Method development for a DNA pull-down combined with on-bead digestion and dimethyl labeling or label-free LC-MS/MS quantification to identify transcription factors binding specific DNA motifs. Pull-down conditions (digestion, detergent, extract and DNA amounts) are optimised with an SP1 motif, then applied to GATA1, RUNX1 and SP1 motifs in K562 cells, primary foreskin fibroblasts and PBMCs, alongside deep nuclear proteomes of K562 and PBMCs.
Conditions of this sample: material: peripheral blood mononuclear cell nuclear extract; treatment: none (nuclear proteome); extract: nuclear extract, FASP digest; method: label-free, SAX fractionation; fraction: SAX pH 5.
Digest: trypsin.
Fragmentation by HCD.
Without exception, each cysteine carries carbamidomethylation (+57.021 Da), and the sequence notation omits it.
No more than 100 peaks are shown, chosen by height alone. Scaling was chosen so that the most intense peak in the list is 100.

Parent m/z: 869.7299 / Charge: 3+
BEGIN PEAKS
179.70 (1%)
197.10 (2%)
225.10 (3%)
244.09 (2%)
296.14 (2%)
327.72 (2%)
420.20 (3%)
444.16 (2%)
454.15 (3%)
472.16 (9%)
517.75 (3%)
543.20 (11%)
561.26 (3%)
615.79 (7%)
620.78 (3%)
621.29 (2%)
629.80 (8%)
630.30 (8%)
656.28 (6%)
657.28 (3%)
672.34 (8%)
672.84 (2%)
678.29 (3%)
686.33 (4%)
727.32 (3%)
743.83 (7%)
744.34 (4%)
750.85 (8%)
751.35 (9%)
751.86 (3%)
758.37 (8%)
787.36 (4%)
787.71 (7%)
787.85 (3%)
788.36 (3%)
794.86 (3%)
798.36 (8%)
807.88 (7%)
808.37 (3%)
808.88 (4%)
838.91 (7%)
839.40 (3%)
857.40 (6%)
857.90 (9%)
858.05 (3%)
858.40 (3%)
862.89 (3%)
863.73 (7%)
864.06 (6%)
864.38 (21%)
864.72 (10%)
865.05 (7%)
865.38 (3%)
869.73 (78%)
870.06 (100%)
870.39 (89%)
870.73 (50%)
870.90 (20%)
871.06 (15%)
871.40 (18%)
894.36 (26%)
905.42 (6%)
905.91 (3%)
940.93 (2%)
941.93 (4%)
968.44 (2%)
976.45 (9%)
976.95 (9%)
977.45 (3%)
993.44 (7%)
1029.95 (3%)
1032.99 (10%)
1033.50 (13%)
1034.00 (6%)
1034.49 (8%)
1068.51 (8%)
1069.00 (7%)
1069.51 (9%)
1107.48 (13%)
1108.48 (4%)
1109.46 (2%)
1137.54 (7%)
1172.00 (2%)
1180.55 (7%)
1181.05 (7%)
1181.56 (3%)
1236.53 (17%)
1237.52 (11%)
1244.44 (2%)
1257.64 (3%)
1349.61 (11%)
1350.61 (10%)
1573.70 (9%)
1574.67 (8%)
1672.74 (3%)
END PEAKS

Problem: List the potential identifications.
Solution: {"SCSHALAAHVSHLENVSEEEMNR": "high"}

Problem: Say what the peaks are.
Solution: 870.06 [precursor^3+ M+1], 870.39 [precursor^3+ M+2], 869.73 [precursor^3+], 870.73 [precursor^3+ M+3], 894.36 [y7], 1236.53 [y10], 1033.50 [y18^2+ M+1], 1107.48 [y9], 543.20 [b5], 1349.61 [y11], 1350.61 [y11 M+1], 1032.99 [y18^2+], 751.35 [b14^2+ M+1], 857.90 [b16^2+ M+1], 472.16 [b4], 976.45 [y17^2+], 976.95 [y17^2+ M+1], 1573.70 [y13], 1068.51 [y19^2+], 798.36 [b8], 630.30 [b12^2+ M+1], 758.37 [y20^3+], 750.85 [b14^2+], 629.80 [b12^2+], 1181.05 [y21^2+ M+1], 1180.55 [y21^2+], 743.83 [y12^2+], 863.73 [precursor-H2O^3+], 807.88 [b15^2+], 993.44 [y8], 656.28 [b6], 905.42 [y15^2+], 1034.00 [y18^2+ M+2], 864.06 [precursor-H2O^3+ M+1], 857.40 [b16^2+], 808.88 [b15^2+ M+2], 1108.48 [y9 M+1], 787.36 [y13^2+], 686.33 [b13^2+], 744.34 [y12^2+ M+1], 454.15 [b4-H2O], 808.37 [b15^2+ M+1], 858.40 [b16^2+ M+2], 420.20 [y3], 1181.56 [y21^2+ M+2], 517.75 [b10^2+], 727.32 [b7], 657.28 [b6 M+1], 678.29 [y5], 620.78 [b12-H2O^2+], 905.91 [y15^2+ M+1], 1672.74 [y14], 561.26 [b11^2+], 977.45 [y17^2+ M+2], 225.10 [int(SH)], 444.16 [a4], 621.29 [b12-H2O^2+ M+1], 940.93 [y16^2+], 296.14 [int(SHA)], 244.09 [int(EN)], 197.10 [int(SH-CO)]